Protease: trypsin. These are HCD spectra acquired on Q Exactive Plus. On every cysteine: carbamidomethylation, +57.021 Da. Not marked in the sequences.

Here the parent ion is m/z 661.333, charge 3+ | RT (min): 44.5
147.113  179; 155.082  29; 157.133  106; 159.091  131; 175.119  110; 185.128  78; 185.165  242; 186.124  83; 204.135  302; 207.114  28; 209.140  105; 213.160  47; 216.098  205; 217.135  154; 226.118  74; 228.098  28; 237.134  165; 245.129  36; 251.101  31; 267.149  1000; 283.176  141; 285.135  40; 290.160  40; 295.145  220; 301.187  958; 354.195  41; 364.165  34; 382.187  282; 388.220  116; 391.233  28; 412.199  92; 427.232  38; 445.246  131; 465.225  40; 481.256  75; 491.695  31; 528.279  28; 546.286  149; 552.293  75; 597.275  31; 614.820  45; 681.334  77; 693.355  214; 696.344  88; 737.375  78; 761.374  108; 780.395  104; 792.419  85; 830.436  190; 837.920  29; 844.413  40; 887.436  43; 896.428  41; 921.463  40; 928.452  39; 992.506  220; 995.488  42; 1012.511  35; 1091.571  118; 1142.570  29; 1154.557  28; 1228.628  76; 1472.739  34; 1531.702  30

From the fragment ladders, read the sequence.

The neutral mass of the precursor (m/z 661.333, 3+) is 1980.977 Da.

Series: y; read from: C-terminus; start: water plus a proton (19.018):
y1 147.113: +128.095 = K
y2 204.135: +57.022 = G
y3 301.187: +97.052 = P
y4 388.220: +87.033 = S
y5 445.246: +57.026 = G
y6 546.286: +101.040 = T
y7 693.355: +147.069 = F
y8 792.419: +99.064 = V
y9 921.463: +129.044 = E
y10 992.506: +71.043 = A
y11 1091.571: +99.065 = V
y12 1228.628: +137.057 = H
y14 1472.739: +244.111 = a gap, perhaps F + P, or L/I + M
Step from the final y ion to the whole peptide (MH+): 509.25 = a gap that this step does not resolve

Together the steps give {509.25}{244.111}HVAEVFTGSPGK, with each open stretch written as its mass.

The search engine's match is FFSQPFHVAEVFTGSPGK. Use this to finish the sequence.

- FFSQ: calculated 509.227, observed 509.25
- PF: calculated 244.121, observed 244.111
Whole peptide: calculated 1980.973 Da, measured 1980.977.

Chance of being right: 0.99
Ions assigned: 147.11 is y1, 204.14 is y2, 301.19 is y3, 388.22 is y4, 445.25 is y5, 546.29 is y6, 693.36 is y7, 792.42 is y8, 921.46 is y9, 992.51 is y10, 1091.57 is y11, 1228.63 is y12, 614.82 is y12 2+, 1472.74 is y14, 844.41 is y16 2+, 295.15 is b2, 186.12 is y2-H2O, 283.18 is y3-H2O, 427.23 is y5-H2O, 528.28 is y6-H2O, 364.17 is b3-H2O, 267.15 is a2, 155.08 is internal PG, 209.14 is internal HV-CO, 216.10 is internal SQ, 217.14 is internal PF-CO, 226.12 is internal QP, 237.13 is internal HV, 245.13 is internal PF, 285.14 is internal FH, 382.19 is internal PFH, 481.26 is internal PFHV, 552.29 is internal PFHVA, 681.33 is internal PFHVAE